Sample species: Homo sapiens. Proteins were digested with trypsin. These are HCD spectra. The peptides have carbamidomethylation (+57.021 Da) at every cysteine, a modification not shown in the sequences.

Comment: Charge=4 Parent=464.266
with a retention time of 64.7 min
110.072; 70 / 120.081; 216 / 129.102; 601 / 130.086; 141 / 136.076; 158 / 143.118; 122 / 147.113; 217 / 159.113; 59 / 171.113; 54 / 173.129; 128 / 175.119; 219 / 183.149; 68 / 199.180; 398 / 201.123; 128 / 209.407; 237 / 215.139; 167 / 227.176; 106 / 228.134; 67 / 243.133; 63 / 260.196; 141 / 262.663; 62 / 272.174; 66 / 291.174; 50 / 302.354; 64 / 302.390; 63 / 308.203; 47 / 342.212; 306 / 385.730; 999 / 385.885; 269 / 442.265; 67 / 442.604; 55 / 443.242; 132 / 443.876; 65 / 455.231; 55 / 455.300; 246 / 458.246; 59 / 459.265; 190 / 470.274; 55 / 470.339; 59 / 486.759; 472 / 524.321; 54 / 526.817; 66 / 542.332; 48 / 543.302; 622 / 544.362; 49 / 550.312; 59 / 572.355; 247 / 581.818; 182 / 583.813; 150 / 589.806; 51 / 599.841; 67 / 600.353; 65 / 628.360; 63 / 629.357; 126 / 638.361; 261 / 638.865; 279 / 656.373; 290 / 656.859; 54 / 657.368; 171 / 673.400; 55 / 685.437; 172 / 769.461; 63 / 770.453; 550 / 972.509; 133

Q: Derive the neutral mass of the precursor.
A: 1853.035 Da, which is the difference m/z − 1.00728 multiplied by 4.

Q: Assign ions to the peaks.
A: y1-H2O = 129.10 | y1-NH3 = 130.09 | int(GL-CO) = 143.12 | y1 = 147.11 | int(GL) = 171.11 | int(LS-CO) = 173.13 | int(LL-CO) = 199.18 | int(LS) = 201.12 | int(EL-CO) = 215.14 | int(LL) = 227.18 | int(GGL) = 228.13 | int(EL) = 243.13 | b6-H2O²⁺ = 262.66 | b7-H2O²⁺ = 291.17 | b4 = 342.21 | y6²⁺ = 385.73 | y7²⁺ = 443.24 | b5 = 455.30 | y8²⁺ = 486.76 | b6-H2O = 524.32 | b6 = 542.33 | y9²⁺ = 543.30 | y4 = 544.36 | y10²⁺ = 599.84 | y11²⁺ = 628.36 | b8-H2O = 638.36 | b8 = 656.37 | y12²⁺ = 656.86 | y5 = 673.40 | b9 = 769.46 | y6 = 770.45 | y8 = 972.51

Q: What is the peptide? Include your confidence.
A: KAAALSGGLLSDPELQRK
Confidence in the match: almost certain, 99%

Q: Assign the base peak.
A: The annotation at m/z 385.730 is y6²⁺, which stands for the last 6 residues (PELQRK), charge 2+.

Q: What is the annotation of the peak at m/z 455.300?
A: That's b5 at m/z 455.300, in other words the first 5 residues (KAAAL), charge 1+.

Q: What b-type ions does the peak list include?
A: b4, b5, b6, b8 and b9.